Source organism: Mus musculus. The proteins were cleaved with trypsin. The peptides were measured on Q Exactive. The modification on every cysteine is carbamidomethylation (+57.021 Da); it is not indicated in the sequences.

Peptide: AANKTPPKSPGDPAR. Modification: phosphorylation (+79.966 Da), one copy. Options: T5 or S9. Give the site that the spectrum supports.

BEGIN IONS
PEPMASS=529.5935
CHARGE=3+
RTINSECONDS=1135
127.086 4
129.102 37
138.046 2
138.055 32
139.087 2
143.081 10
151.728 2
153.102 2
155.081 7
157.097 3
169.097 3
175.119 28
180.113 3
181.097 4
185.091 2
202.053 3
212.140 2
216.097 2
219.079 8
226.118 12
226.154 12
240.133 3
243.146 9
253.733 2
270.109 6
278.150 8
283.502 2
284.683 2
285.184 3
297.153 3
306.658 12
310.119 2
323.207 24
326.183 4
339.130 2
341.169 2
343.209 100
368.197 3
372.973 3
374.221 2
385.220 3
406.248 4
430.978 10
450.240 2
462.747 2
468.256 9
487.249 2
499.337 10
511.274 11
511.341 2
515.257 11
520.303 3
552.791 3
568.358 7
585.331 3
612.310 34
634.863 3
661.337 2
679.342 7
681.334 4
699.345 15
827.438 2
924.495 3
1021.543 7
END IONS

site: T5 | peptide: AANKT[Phospho]PPKSPGDPAR. For y10(2+) at 511.274, y7 at 699.345 and y10 at 1021.543, T5 gives a match and placement on S9 gives none.

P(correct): 99%
Ions assigned:
- internal-PG-CO, 127.09
- b2, 143.08
- internal-PG, 155.08
- internal-SP-CO, 157.10
- internal-PA, 169.10
- y1, 175.12
- internal-SP, 185.09
- internal-PK, 226.15
- internal-NK, 243.15
- internal-PGD, 270.11
- y6(2+), 306.66
- internal-KT[Phospho], 310.12
- internal-PPK, 323.21
- y3-NH3, 326.18
- y7-H2O(2+), 341.17
- y3, 343.21
- b4-NH3, 368.20
- b4, 385.22
- y9(2+), 462.75
- b5-H3PO4, 468.26
- y10(2+), 511.27
- y5, 515.26
- y11-H3PO4(2+), 552.79
- y6, 612.31
- y7-H2O, 681.33
- y7, 699.35
- y8, 827.44
- y9, 924.50
- y10, 1021.54